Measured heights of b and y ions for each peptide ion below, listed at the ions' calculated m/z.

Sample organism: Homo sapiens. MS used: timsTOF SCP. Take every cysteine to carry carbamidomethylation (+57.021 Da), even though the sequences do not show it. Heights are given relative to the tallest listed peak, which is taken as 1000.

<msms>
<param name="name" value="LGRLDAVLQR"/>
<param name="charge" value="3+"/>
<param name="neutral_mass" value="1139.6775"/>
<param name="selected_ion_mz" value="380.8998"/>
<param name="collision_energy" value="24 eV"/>
<peak_mz>303.178 327.214 416.262 440.298 485.793 514.304 515.330 555.325 586.367 626.362 701.394 725.430 814.478</peak_mz>
<intensity>290 210 667 151 238 988 457 1000 179 516 130 361 241</intensity>
<ann>"y2+" "b3+" "y3+" "b4+" "y8++" "y9++" "y4+" "b5+" "y5+" "b6+" "y6+" "b7+" "y7+"</ann>
</msms>

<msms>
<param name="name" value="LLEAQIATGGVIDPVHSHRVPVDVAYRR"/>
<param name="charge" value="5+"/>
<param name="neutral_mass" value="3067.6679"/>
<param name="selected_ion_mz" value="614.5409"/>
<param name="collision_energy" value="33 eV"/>
<peak_mz>227.175 332.698 356.218 427.255 488.272 494.283 555.314 565.320 664.389 668.398 684.386 727.902 739.435 779.416 796.432 807.946 845.966 851.462 894.492 897.504 952.006 954.525 975.537 1008.548 1047.576 1115.104 1281.705</peak_mz>
<intensity>571 1000 436 579 323 323 158 421 436 233 376 226 384 489 504 466 68 519 301 233 834 428 459 346 233 504 68</intensity>
<ann>"b2+" "y5++" "b3+" "b4+" "y8++" "y3+" "b5+" "y4+" "y5+" "b6+" "y11++" "y12++" "b7+" "y6+" "y13++" "b16++" "y14++" "b17++" "y15++" "b9+" "y16++" "b10+" "y8+" "y17++" "b20++" "y20++" "b13+"</ann>
</msms>

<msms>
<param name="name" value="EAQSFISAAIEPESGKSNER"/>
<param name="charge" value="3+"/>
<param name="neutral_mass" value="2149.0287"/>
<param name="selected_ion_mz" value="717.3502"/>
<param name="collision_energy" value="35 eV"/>
<peak_mz>329.146 416.178 418.204 502.244 505.237 563.246 566.765 623.307 633.331 658.826 690.353 694.344 737.860 777.385 794.402 867.936 905.436 906.428 1003.480 1132.523</peak_mz>
<intensity>849 689 563 697 454 294 714 588 185 1000 479 664 672 277 731 487 92 185 563 487</intensity>
<ann>"b3+" "b4+" "y3+" "y9++" "y4+" "b5+" "y10++" "y11++" "y5+" "y12++" "y6+" "y13++" "y14++" "y7+" "y15++" "y16++" "b9+" "y8+" "y9+" "y10+"</ann>
</msms>

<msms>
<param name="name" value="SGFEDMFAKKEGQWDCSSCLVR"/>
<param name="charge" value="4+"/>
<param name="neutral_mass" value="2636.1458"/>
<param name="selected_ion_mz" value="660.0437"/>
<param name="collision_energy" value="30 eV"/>
<peak_mz>274.187 292.129 387.271 421.172 441.202 498.716 536.199 547.302 634.334 721.366 812.864 878.885 881.397 885.345 912.430 996.424 1002.417</peak_mz>
<intensity>1000 400 938 600 312 775 600 587 238 688 562 112 975 350 737 112 562</intensity>
<ann>"y2+" "b3+" "y3+" "b4+" "y7++" "y8++" "b5+" "y4+" "y5+" "y6+" "y13++" "b15++" "y7+" "b8+" "y15++" "y8+" "b17++"</ann>
</msms>

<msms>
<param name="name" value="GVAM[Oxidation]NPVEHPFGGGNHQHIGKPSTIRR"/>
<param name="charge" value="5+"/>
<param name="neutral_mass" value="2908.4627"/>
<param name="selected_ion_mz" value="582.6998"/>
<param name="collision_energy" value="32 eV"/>
<peak_mz>228.134 365.222 444.304 457.780 514.322 582.852 646.881 685.334 729.437 740.836 809.365 857.532 914.553 931.498 1027.637</peak_mz>
<intensity>638 657 914 810 171 1000 533 486 962 600 467 438 514 771 333</intensity>
<ann>"b3+" "y6++" "y3+" "y8++" "y9++" "y10++" "y11++" "b7+" "y6+" "b15++" "b16++" "y7+" "y8+" "y17++" "y9+"</ann>
</msms>

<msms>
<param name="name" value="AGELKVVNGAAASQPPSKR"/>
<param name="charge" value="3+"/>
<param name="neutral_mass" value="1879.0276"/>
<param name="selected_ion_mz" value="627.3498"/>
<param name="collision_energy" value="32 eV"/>
<peak_mz>258.108 292.679 371.193 390.246 400.225 406.237 434.748 435.743 470.267 471.262 487.299 505.785 506.780 541.304 584.352 584.820 598.356 641.847 648.849 697.424 712.410 755.428 799.442 811.467 853.465 868.489 870.479 939.526 941.516 1010.563 1081.600 1168.632 1296.691</peak_mz>
<intensity>72 132 80 80 87 130 183 150 302 193 268 550 265 90 1000 92 20 122 97 145 217 93 137 78 82 185 122 97 138 142 33 32 58</intensity>
<ann>"b3+" "y5++" "b4+" "y3+" "y7++" "b8++" "b9++" "y8++" "b10++" "y9++" "y4+" "b11++" "y10++" "b12++" "y5+" "b13++" "b6+" "y13++" "b14++" "b7+" "y6+" "y15++" "y7+" "b8+" "b18++" "b9+" "y8+" "b10+" "y9+" "b11+" "b12+" "b13+" "b14+"</ann>
</msms>

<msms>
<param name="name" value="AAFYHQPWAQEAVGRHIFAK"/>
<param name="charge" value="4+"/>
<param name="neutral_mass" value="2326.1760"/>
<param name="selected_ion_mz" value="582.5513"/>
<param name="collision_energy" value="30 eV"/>
<peak_mz>218.150 359.669 365.218 408.195 414.746 453.213 464.280 478.302 499.798 501.235 536.754 564.320 590.272 615.361 628.349 663.867 665.304 700.823 718.331 756.907 805.434 815.383 828.484 869.463 927.552 937.992 998.589 1001.463 1255.691 1326.728</peak_mz>
<intensity>89 734 1000 345 867 398 708 310 796 796 504 841 283 80 903 496 372 620 327 442 637 186 611 682 540 734 319 389 398 372</intensity>
<ann>"y2+" "b6++" "y3+" "b7++" "y7++" "b4+" "y8++" "y4+" "y9++" "b8++" "b9++" "y10++" "b5+" "y5+" "y11++" "y12++" "b11++" "b12++" "b6+" "y13++" "y14++" "b7+" "y7+" "y15++" "y8+" "y16++" "y9+" "b8+" "y11+" "y12+"</ann>
</msms>

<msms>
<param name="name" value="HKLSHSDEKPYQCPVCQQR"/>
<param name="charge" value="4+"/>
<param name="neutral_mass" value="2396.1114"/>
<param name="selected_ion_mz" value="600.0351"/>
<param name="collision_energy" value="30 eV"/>
<peak_mz>266.161 302.172 303.178 345.688 394.198 403.201 431.236 466.277 467.723 474.213 531.770 538.242 580.296 591.267 603.336 668.300 690.335 690.368 725.857 732.348 787.388 796.869 897.899 947.419 1075.477</peak_mz>
<intensity>406 1000 275 688 326 797 609 370 696 580 391 65 623 732 355 536 529 312 420 333 848 341 753 609 319</intensity>
<ann>"b2+" "b5++" "y2+" "b6++" "y6++" "b7++" "y3+" "b4+" "b8++" "y7++" "b9++" "y8++" "b10++" "y4+" "b5+" "y10++" "y5+" "b6+" "b12++" "y11++" "y6+" "y12++" "y14++" "y7+" "y8+"</ann>
</msms>

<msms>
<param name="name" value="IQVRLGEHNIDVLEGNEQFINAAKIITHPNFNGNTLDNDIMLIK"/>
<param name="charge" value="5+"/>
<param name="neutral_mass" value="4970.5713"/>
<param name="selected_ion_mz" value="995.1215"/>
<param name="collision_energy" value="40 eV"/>
<peak_mz>260.197 373.281 467.267 497.319 504.321 524.288 580.830 610.404 617.405 638.344 645.342 687.878 744.420 796.468 808.941 837.452 846.475 861.430 894.474 909.956 933.526 961.502 1023.024 1074.586 1096.558</peak_mz>
<intensity>237 276 415 375 355 763 290 342 283 842 526 1000 447 132 441 434 401 362 132 303 263 408 388 362 316</intensity>
<ann>"y2+" "y3+" "b8++" "b4+" "y4+" "b9++" "b10++" "b5+" "y5+" "b11++" "y11++" "b12++" "b13++" "b7+" "b14++" "b15++" "y7+" "y15++" "b16++" "y16++" "b8+" "y8+" "b18++" "y9+" "b19++"</ann>
</msms>

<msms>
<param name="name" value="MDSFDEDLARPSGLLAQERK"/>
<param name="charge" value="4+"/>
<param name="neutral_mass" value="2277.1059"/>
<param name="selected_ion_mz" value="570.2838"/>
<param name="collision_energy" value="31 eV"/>
<peak_mz>247.075 303.214 316.180 334.107 372.722 429.264 432.257 549.817 560.315 596.202 627.867 631.352 663.386 719.928 744.436 777.442 824.388 841.963 899.476 914.542 973.010 1001.574 1098.627</peak_mz>
<intensity>403 104 317 414 317 250 396 291 1000 235 422 772 589 366 261 261 67 481 888 179 336 153 82</intensity>
<ann>"b2+" "y2+" "y5++" "b3+" "y6++" "y7++" "y3+" "y10++" "y4+" "b5+" "y11++" "y5+" "y12++" "y13++" "y6+" "y14++" "b15++" "y15++" "y16++" "y8+" "y17++" "y9+" "y10+"</ann>
</msms>

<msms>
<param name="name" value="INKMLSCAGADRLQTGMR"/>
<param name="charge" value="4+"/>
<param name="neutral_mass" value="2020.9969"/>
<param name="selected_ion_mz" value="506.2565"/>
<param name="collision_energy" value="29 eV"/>
<peak_mz>228.134 356.229 363.181 431.240 464.229 487.270 488.753 524.272 552.783 588.301 592.287 600.354 659.324 668.316 687.386 705.371 711.832 768.375 833.895</peak_mz>
<intensity>238 257 262 345 58 248 476 248 1000 451 345 97 252 374 58 155 136 335 315</intensity>
<ann>"b2+" "b3+" "y3+" "y7++" "y4+" "b4+" "y8++" "y9++" "y10++" "y11++" "y5+" "b5+" "b12++" "y12++" "b6+" "y6+" "y13++" "y14++" "y15++"</ann>
</msms>

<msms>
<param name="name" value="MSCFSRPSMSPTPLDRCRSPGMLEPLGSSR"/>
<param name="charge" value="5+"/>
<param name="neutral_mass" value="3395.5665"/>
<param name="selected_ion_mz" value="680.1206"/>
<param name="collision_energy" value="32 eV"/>
<peak_mz>349.183 406.204 519.289 616.341 745.384</peak_mz>
<intensity>728 120 739 1000 685</intensity>
<ann>"y3+" "y4+" "y5+" "y6+" "y7+"</ann>
</msms>

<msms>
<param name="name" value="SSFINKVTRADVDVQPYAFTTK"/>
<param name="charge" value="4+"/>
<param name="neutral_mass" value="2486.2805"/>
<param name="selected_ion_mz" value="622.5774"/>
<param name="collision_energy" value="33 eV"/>
<peak_mz>248.160 322.140 349.208 414.219 435.224 496.277 517.293 549.267 567.314 610.325 659.859 677.362 717.373 730.377 766.907 776.430 827.430 830.936 877.478</peak_mz>
<intensity>228 177 110 323 252 260 102 106 291 378 272 102 1000 248 299 228 394 193 307</intensity>
<ann>"y2+" "b3+" "y3+" "y7++" "b4+" "y4+" "b9++" "b5+" "y5+" "b11++" "b12++" "b6+" "b13++" "y6+" "b14++" "b7+" "y7+" "b15++" "b8+"</ann>
</msms>